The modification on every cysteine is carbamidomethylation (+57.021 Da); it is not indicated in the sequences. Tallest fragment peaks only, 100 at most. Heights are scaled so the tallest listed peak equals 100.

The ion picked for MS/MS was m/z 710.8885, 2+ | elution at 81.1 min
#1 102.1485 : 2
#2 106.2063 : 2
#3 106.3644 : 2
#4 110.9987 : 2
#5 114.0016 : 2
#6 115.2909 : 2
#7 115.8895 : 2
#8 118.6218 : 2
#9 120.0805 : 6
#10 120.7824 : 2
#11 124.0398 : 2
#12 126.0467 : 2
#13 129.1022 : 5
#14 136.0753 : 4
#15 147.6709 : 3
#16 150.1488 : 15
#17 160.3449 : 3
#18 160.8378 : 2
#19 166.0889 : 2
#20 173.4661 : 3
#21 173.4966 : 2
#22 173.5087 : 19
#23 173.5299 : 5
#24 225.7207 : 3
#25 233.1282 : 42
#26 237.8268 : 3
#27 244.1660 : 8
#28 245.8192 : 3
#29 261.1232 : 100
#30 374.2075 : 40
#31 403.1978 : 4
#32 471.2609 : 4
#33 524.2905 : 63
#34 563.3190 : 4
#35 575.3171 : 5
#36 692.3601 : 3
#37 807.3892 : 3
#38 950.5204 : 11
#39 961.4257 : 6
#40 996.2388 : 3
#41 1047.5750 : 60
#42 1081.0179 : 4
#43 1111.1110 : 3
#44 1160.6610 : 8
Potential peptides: {"PYLPPETVTYLK": 0.55, "other": 0.45}
Fragment annotation: [(129.1022, "y1-H2O"), (136.0753, "immonium Y"), (233.1282, "a2"), (261.1232, "b2"), (374.2075, "b3"), (471.2609, "b4"), (524.2905, "y9^2+"), (950.5204, "y8"), (1047.5750, "y9"), (1160.6610, "y10")]

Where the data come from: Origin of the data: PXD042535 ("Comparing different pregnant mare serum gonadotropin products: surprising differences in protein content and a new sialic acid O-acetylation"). The sample was prepared from Equus caballus. Recorded for this sample: material: pregnant mare serum gonadotropin product; product: company C. Proteolysis was carried out with trypsin. Spectra were acquired on Q Exactive.